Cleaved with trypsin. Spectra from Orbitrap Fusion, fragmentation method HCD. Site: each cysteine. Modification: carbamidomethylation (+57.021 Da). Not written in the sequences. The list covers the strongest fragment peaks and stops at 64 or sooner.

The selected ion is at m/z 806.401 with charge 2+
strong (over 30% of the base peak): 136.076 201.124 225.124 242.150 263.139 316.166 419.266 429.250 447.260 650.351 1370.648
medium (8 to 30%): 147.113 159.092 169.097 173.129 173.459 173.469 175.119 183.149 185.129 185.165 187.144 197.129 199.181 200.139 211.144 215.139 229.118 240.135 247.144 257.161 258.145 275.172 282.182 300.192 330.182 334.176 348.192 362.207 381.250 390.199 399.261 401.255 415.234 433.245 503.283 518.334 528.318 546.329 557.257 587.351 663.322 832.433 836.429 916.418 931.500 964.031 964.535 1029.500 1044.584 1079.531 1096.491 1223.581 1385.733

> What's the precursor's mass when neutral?
It comes to 1610.787 Da, via (m/z − 1.00728) × 2.

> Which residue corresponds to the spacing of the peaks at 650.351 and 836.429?
The separation is 186.078, consistent with tryptophan (W) at residue mass 186.079.

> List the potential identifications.
IQFGSGWWFLDQK, probability 99%

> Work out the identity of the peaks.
{"y1": 147.113, "imm. W": 159.092, "b2-NH3": 225.124, "b2": 242.150, "y2-H2O": 257.161, "y2-NH3": 258.145, "y2": 275.172, "y3": 390.199, "y4": 503.283, "y5": 650.351, "y6": 836.429, "y8": 1079.531, "y10": 1223.581, "y11": 1370.648}

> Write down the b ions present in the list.
b2.